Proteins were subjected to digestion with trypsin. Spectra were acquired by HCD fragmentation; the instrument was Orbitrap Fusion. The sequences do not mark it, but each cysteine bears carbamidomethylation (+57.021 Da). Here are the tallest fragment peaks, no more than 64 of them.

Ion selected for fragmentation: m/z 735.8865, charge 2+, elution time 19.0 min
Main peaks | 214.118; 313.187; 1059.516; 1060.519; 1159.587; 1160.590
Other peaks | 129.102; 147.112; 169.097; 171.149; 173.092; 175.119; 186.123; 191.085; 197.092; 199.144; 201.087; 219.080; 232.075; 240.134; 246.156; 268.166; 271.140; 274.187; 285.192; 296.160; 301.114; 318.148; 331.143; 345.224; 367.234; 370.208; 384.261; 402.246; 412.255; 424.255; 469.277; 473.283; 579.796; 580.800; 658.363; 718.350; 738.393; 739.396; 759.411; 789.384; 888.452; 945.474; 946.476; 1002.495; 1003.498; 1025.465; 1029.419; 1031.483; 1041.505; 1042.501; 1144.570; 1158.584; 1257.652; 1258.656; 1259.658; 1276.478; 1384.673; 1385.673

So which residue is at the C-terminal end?
Arginine, i.e. R.

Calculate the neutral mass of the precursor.
A neutral mass of 1469.758 Da follows from (m/z − 1.00728) × 2.

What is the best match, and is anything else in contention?
VNVVGGGETGQAGAVR
Chance of being right: 0.99

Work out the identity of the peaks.
171.149 = int. VV-28, 175.119 = y1, 186.123 = a2, 197.092 = b2-17, 199.144 = int. VV, 214.118 = b2, 271.140 = int. VGGG, 274.187 = y2, 285.192 = a3, 296.160 = b3-17, 301.114 = int. GGGE, 313.187 = b3, 345.224 = y3, 370.208 = int. NVVG, 384.261 = a4, 402.246 = y4, 412.255 = b4, 469.277 = b5, 473.283 = y5, 579.796 = y13^2, 658.363 = y7, 759.411 = y8, 888.452 = y9, 945.474 = y10, 946.476 = y10 M+1, 1002.495 = y11, 1003.498 = y11 M+1, 1041.505 = y12-18, 1059.516 = y12, 1060.519 = y12 M+1, 1158.584 = y13, 1159.587 = y13 M+1, 1160.590 = y13 M+2, 1257.652 = y14, 1258.656 = y14 M+1, 1259.658 = y14 M+2

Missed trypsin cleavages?
No missed sites.

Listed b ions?
b2, b3, b4 and b5.

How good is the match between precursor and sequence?
The theoretical m/z is 735.8866, which gives an error of -0.1 ppm.